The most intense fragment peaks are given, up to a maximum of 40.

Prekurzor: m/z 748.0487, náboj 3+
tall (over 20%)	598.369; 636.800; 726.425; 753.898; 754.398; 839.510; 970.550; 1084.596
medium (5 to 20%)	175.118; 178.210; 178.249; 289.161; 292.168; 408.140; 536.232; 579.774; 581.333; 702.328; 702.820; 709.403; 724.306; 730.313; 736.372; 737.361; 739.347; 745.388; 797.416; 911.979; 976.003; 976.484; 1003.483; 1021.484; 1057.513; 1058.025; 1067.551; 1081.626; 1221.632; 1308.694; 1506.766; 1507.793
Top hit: KYEDISPTSHNMLQPLVNR, 0.99
Mods: none
Theoretical neutral mass: 2241.1212 Da
Share of listed intensity explained: 78%
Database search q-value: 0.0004
Assignments: y1 (175.118) | y2 (289.161) | y5 (598.369) | y6 (726.425) | y7 (839.510) | y8 (970.550) | y9 (1084.596) | y10 (1221.632) | y11 (1308.694) | y13 (1506.766) | y13++ (753.898) | y14++ (797.416) | y17++ (976.003) | y18++ (1057.513) | b2 (292.168) | b4 (536.232) | b9 (1021.484) | b10++ (579.774) | b11++ (636.800) | b12++ (702.328) | y5-NH3 (581.333) | y6-NH3 (709.403) | y9-NH3 (1067.551) | y13-NH3++ (745.388) | b9-H2O (1003.483) | internal YED (408.140) | y13++ isotope (754.398)

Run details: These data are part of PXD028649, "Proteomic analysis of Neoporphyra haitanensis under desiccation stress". The material is from Pyropia haitanensis. Sample conditions: material: thalli; treatment: desiccation to 5% relative water content. For digestion, trypsin was used. Which instrument and fragmentation? Orbitrap Fusion Lumos and HCD.